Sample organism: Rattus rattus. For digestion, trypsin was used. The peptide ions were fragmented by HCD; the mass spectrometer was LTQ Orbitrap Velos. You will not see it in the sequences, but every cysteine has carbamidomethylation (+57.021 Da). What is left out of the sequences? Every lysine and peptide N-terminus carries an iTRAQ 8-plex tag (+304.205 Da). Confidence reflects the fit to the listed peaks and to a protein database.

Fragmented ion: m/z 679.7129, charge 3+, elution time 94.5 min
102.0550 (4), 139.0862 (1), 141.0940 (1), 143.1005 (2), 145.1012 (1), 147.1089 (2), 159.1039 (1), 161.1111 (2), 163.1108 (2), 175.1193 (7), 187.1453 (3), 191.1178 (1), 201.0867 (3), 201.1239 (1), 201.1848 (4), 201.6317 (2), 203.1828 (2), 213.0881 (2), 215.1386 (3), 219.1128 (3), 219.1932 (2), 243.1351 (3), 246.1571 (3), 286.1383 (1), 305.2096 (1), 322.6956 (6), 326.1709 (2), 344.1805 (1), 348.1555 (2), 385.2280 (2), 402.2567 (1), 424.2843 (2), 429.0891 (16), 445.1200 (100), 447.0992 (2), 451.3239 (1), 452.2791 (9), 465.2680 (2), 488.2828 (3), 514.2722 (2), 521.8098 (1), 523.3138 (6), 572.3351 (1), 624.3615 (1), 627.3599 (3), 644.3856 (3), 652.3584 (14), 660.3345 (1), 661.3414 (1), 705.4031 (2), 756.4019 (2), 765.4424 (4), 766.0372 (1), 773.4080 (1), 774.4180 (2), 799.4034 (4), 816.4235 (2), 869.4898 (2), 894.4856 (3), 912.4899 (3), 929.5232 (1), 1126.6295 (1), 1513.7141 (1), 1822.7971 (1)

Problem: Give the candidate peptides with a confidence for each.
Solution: FAELETILGDIERAR
Estimated probability: 99%
Also possible: nothing close

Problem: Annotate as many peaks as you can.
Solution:
b3+ 652.36
b1+ 452.28
y1+ 175.12
y5++ 322.70
b2+ 523.31
b4+ 765.44
E immonium 102.06
y7-NH3+ 799.40
y5-NH3+ 627.36
y8-NH3+ 912.49
b5+ 894.49
y5+ 644.39
y2+ 246.16
y4-NH3+ 514.27
y3++ 201.63
y7+ 816.42
a1+ 424.28
y8++ 465.27
internal LET-H2O 326.17
y3-NH3+ 385.23
a3+ 624.36
y10++ 572.34
y10-NH3+ 1126.63
internal LGD 286.14
y3+ 402.26
cleaved tag 305.21
y8+ 929.52
y9++ 521.81
internal LET 344.18

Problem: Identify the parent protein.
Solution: Crooked neck-like protein 1 (Crnkl1, P63155, Rattus norvegicus), residues 485 to 499 (other genes whose proteins hold it: 1).

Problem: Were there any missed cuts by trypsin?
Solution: The enzyme failed to cut after R13, giving a count of 1.

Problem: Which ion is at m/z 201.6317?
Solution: m/z 201.6317 is y3++: the last 3 residues (RAR), charge 2+.